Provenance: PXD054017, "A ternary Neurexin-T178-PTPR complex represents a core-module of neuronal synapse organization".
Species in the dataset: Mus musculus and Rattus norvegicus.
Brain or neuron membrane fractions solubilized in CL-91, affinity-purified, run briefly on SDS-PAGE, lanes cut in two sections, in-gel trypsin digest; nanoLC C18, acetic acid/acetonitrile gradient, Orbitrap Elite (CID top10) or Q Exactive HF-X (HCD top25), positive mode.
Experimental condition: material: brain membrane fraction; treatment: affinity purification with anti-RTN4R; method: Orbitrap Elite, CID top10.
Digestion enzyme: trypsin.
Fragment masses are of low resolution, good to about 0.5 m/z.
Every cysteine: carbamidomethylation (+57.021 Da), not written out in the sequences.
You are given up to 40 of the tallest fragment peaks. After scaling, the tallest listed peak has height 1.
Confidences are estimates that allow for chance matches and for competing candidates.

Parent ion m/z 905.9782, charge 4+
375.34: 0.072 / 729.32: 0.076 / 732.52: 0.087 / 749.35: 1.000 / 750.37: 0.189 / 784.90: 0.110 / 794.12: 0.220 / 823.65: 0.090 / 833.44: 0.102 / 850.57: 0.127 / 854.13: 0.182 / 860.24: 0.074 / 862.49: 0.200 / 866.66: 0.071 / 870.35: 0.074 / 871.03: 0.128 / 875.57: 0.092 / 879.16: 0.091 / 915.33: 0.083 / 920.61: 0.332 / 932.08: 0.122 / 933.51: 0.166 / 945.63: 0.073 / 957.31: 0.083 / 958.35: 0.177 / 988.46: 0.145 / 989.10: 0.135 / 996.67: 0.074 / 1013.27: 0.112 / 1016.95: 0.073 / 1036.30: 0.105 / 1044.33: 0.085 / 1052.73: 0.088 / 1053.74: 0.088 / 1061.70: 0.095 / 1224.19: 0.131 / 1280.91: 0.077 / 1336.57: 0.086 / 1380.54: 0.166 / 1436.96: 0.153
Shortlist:
1) ELGPGLFRGLAALQYLYLQDNNLQALPDNTFR, probability 0.90
Modified residues: none
Chemical formula: C165H254N44O48
Monoisotopic mass: 3619.8787 Da
Intensity explained: 55%
Bond coverage: 11 of 31
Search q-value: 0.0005
Order not fixed by the main ion series: E1-R8, G9-Y15, D20-N22, P27-R32
Ion assignments:
m/z 375.34: y6++
m/z 749.35: y6
m/z 750.37: y6 isotope
m/z 794.12: b15++
m/z 823.65: y14++
m/z 850.57: b16++
m/z 862.49: y7
m/z 870.35: b8
m/z 932.08: b17++
m/z 933.51: y8
m/z 988.46: b18++
m/z 1052.73: b19++
m/z 1061.70: y9
m/z 1224.19: b22++
m/z 1280.91: b23++
m/z 1380.54: b25++
m/z 1436.96: b26++